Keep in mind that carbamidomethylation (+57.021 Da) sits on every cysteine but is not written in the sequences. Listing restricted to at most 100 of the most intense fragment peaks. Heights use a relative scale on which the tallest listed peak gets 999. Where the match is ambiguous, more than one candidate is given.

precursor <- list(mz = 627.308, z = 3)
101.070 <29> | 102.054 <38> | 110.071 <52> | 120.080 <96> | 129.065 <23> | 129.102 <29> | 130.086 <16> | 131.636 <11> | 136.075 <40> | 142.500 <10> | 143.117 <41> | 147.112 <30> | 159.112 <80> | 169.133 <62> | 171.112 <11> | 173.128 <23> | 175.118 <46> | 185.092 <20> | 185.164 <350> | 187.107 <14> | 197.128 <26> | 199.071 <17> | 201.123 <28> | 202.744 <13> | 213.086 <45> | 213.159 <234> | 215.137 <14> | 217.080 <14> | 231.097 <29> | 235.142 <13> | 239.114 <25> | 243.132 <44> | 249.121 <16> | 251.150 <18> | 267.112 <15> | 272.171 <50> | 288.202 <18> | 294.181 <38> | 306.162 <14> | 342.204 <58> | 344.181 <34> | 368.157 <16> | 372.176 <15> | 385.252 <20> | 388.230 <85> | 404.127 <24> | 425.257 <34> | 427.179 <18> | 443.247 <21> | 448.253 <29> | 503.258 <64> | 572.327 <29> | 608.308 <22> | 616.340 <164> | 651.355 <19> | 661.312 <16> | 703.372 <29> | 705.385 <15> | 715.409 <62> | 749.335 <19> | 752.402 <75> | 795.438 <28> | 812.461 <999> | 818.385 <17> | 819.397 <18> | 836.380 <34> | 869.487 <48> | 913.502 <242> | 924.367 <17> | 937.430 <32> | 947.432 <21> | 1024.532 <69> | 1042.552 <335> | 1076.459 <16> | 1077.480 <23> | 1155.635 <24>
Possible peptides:
1. GAAGLHTPVEEDMFHLR | good
Modified residues: none
Backbone bonds with an ion: 10 of 16
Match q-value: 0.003
Residues the ladder does not order: G1-A2, A3-T7, P8-V9
Fragment assignments: 101.07: a2 | 102.05: imm. E | 110.07: imm. H | 120.08: imm. F | 129.07: b2 | 175.12: y1 | 239.11: b4-18 | 288.20: y2 | 344.18: b8-18^2 | 425.26: y3 | 572.33: y4 | 608.31: b7 | 703.37: y5 | 818.39: y6 | 947.43: y7 | 1076.46: y8

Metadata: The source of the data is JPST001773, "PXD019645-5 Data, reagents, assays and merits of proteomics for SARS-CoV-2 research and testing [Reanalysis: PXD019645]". The peptides result from digestion with trypsin. Mass spectrometer: Orbitrap Fusion Lumos.